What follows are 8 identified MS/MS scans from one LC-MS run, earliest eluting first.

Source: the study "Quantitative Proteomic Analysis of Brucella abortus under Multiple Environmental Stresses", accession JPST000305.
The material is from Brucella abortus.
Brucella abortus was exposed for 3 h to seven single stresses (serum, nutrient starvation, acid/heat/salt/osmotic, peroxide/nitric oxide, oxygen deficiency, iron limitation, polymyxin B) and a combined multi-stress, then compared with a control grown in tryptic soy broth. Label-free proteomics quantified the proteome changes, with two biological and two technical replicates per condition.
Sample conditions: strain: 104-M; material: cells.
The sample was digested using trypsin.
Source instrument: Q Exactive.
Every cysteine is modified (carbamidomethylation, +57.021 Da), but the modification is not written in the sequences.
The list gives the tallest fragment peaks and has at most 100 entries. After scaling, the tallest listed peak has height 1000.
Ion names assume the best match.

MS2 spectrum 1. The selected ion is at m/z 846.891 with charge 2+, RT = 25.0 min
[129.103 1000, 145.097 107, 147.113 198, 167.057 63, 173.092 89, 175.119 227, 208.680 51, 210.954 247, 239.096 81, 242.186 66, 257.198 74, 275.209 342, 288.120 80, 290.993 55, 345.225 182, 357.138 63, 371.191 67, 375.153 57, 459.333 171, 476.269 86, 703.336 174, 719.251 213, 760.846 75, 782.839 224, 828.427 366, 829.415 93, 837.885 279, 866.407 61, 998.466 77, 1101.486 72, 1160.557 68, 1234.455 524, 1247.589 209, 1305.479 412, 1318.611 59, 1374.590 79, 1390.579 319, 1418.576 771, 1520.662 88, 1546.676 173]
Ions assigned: 147.113 [y1 +K] | 275.209 [y2 +K] | 459.333 [y4 +AL] | 1160.557 [y10] | 1247.589 [y11 +S] | 1318.611 [y12 +A] | 703.336 [y13^2 +S] | 1520.662 [y14 +D] | 760.846 [y14^2] | 173.092 [b2 +TA] | 288.120 [b3 +D] | 375.153 [b4 +S] | 1234.455 [b12] | 1305.479 [b13 +A] | 1418.576 [b14 +L] | 1546.676 [b15 +K] | 129.103 [y1-H2O] | 257.198 [y2-H2O] | 357.138 [b4-H2O] | 145.097 [a2] | 1390.579 [a14] | 837.885 [precursor-H2O^2] | 242.186 [internal LK]
Peptide matches:
- TADSASAESNYDALKK + a sodium ion in place of a proton (+21.982 Da) (site open) | probable, 90%
Taxon: Brucella abortus; Precursor neutral mass: 1691.767 Da

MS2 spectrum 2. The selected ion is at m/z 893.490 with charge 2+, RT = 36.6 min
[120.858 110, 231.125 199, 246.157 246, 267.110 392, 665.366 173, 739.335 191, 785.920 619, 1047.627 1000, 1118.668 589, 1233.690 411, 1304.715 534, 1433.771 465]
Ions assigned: 246.157 [y2 +AR] | 1047.627 [y9] | 1118.668 [y10 +A] | 1233.690 [y11 +D] | 1304.715 [y12 +A] | 1433.771 [y13 +E] | 785.920 [y14^2 +H] | 739.335 [b7] | 267.110 [internal HE]
Peptide matches:
- SKHEADAPHLLIVEAR | probable, 90%
Molecular formula: C78H128N24O24; Calculated mass: 1784.9533 Da; Explained intensity: 90%; Bond coverage: 7 of 15; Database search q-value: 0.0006; Taxon: Brucella abortus; Precursor neutral mass: 1784.965 Da

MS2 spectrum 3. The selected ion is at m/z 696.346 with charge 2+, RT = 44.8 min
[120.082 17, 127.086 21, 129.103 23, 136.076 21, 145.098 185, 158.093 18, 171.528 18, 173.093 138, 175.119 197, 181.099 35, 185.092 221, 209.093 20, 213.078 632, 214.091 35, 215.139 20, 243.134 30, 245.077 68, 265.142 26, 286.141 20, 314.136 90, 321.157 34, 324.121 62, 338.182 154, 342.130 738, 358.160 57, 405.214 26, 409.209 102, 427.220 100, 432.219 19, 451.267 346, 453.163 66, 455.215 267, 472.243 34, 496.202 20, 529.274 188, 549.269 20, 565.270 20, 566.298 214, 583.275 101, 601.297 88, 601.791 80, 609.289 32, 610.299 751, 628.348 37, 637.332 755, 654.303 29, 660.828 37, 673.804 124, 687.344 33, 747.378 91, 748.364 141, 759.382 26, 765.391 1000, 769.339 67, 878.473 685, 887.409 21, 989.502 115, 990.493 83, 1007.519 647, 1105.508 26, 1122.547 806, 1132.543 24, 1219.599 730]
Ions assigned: 175.119 [y1 +R] | 338.182 [y2 +Y] | 451.267 [y3 +I] | 566.298 [y4 +D] | 637.332 [y5 +A] | 765.391 [y6 +Q] | 878.473 [y7 +L] | 1007.519 [y8 +E] | 1122.547 [y9 +D] | 1219.599 [y10 +P] | 610.299 [y10^2] | 660.828 [y11^2 +T] | 173.093 [b2 +AT] | 158.093 [y1-NH3] | 321.157 [y2-NH3] | 549.269 [y4-NH3] | 747.378 [y6-H2O] | 748.364 [y6-NH3] | 989.502 [y8-H2O] | 990.493 [y8-NH3] | 601.297 [y10-H2O^2] | 601.791 [y10-NH3^2] | 496.202 [b5-H2O] | 609.289 [b6-H2O] | 145.098 [a2] | 687.344 [precursor-H2O^2] | 215.139 [internal EL-CO] | 243.134 [internal EL] | 245.077 [internal DE] | 314.136 [internal TPD] | 324.121 [internal PDE-H2O] | 342.130 [internal PDE] | 358.160 [internal DEL] | 455.215 [internal PDEL] | 583.275 [internal PDELQ] | 136.076 [Y immonium]
Peptide matches:
- ATPDELQADIYR | confident, 99%
Molecular formula: C60H94N16O22; Calculated mass: 1390.6729 Da; Explained intensity: 82%; Bond coverage: 11 of 11; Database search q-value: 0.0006; Taxon: Brucella abortus; Precursor neutral mass: 1390.677 Da

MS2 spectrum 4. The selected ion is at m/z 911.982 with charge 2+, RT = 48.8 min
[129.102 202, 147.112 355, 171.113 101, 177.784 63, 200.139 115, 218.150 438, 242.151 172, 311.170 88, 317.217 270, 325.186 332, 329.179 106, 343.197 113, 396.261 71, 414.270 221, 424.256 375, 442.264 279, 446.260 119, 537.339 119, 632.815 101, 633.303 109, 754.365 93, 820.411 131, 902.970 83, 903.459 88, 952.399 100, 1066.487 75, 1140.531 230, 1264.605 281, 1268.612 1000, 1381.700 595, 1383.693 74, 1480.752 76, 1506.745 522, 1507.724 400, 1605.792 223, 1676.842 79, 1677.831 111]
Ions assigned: 147.112 [y1 +K] | 218.150 [y2 +A] | 317.217 [y3 +V] | 446.260 [y4 +E] | 1140.531 [y11] | 1268.612 [y13 +GA] | 1381.700 [y14 +I] | 1480.752 [y15 +V] | 171.113 [b2 +LG] | 242.151 [b3 +A] | 343.197 [b4 +T] | 442.264 [b5 +V] | 820.411 [b9] | 1264.605 [b14] | 1506.745 [b16 +IE] | 1605.792 [b17 +V] | 1676.842 [b18 +A] | 129.102 [y1-H2O] | 200.139 [y2-H2O] | 325.186 [b4-H2O] | 424.256 [b5-H2O] | 537.339 [b6-H2O] | 414.270 [a5] | 902.970 [precursor-H2O^2] | 903.459 [precursor-NH3^2] | 311.170 [internal TNI-H2O] | 329.179 [internal TNI] | 1677.831 [b18 iso1]
Peptide matches:
- LGATVIGADASATNIEVAK and a sodium ion in place of a proton (+21.982 Da), position not fixed by the fragments | probable, 90%
Taxon: Brucella abortus; Precursor neutral mass: 1821.949 Da

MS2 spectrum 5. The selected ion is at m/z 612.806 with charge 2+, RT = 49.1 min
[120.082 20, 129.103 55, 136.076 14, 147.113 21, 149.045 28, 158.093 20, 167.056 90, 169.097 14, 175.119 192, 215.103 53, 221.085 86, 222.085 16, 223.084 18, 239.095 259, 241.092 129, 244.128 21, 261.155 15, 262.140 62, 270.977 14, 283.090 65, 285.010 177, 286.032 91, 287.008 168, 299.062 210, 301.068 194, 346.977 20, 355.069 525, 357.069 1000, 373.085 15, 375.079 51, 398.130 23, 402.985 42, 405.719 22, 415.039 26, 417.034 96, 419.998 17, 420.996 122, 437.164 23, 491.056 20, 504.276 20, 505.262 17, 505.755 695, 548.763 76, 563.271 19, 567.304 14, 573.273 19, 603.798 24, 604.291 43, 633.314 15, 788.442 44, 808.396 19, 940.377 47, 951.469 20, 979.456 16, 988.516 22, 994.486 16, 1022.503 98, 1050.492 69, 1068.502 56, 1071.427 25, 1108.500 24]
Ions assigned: 175.119 [y1 +R] | 788.442 [y7] | 505.755 [y9^2 +AE[Cation:Na]] | 563.271 [y10^2 +D] | 215.103 [b2 +VD] | 437.164 [b4 +AE[Cation:Na]] | 979.456 [b9] | 1050.492 [b10 +A] | 158.093 [y1-NH3] | 1108.500 [y10-NH3] | 1022.503 [a10] | 603.798 [precursor-H2O^2] | 604.291 [precursor-NH3^2]
Peptide matches:
- VDAEQMVLAAR and a sodium ion in place of a proton (+21.982 Da), position not fixed by the fragments | probable, 90%
Taxon: Brucella abortus; Precursor neutral mass: 1223.597 Da

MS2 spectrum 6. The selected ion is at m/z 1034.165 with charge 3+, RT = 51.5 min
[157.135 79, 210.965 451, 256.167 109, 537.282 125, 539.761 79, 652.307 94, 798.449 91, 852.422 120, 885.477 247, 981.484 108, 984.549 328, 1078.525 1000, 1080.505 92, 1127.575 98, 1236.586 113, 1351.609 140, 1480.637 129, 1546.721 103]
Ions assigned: 537.282 [y4] | 652.307 [y5 +D] | 852.422 [y7 +TV] | 1078.525 [y9 +PE] | 539.761 [y9^2] | 1236.586 [y11 +GT] | 1351.609 [y12 +D] | 1480.637 [y13 +E] | 256.167 [b3 +ALA] | 1127.575 [b11] | 157.135 [a2]
Peptide matches:
- ALAMAKPLSDEQVTYEDGTPETVDQYAR isolated at M+2 | probable, 90%
Molecular formula: C133H208N34O49S; Calculated mass: 3097.4550 Da; Explained intensity: 60%; Bond coverage: 9 of 27; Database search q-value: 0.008; Taxon: Brucella abortus; Precursor neutral mass: 3099.473 Da (M+2 peak)

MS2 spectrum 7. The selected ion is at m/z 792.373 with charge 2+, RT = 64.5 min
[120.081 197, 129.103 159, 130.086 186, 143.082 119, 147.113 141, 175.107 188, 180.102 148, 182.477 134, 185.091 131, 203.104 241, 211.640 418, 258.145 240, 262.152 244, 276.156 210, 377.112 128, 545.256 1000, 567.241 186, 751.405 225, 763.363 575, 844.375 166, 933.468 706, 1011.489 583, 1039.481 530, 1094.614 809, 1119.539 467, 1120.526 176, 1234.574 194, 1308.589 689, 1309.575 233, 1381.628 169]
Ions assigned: 147.113 [y1 +K] | 276.156 [y2 +E] | 567.241 [y5 +PGD[Cation:Na]] | 763.363 [y7 +PV] | 933.468 [y9 +GI] | 1119.539 [y10 +W] | 1234.574 [y11 +D] | 1381.628 [y12 +F] | 203.104 [b2 +TT] | 1308.589 [b12] | 129.103 [y1-H2O] | 130.086 [y1-NH3] | 258.145 [y2-H2O] | 185.091 [b2-H2O] | 175.107 [a2] | 120.081 [F immonium]
Peptide matches:
- TTFDWGIPVPGDEK + a sodium ion in place of a proton (+21.982 Da) (site open) | probable, 90%
Taxon: Brucella abortus; Precursor neutral mass: 1582.731 Da

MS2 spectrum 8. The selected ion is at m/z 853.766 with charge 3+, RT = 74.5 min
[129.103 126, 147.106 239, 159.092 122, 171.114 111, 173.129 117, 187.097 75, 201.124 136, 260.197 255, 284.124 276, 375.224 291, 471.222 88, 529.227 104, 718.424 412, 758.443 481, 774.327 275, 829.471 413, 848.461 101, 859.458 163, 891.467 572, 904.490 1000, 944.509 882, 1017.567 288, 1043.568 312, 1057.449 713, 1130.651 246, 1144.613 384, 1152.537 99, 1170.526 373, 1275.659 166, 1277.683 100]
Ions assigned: 260.197 [y2 +LK] | 375.224 [y3 +D] | 758.443 [y7] | 829.471 [y8 +A] | 944.509 [y9 +D] | 1043.568 [y10 +V] | 1144.613 [y11 +T] | 1275.659 [y12 +M] | 171.114 [b2 +VA] | 774.327 [b8] | 1057.449 [b11 +PAD] | 1170.526 [b12 +I] | 129.103 [y1-H2O] | 1152.537 [b12-H2O] | 173.129 [internal TV-CO] | 201.124 [internal TV] | 284.124 [internal PAD]
Peptide matches:
- VASEGENSPADILMTVDAGNLVDLK isolated at M+1 | confident, 99%
Molecular formula: C108H180N28O41S; Calculated mass: 2557.2581 Da; Explained intensity: 61%; Bond coverage: 12 of 24; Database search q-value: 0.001; Taxon: Brucella abortus; Precursor neutral mass: 2558.276 Da (M+1 peak)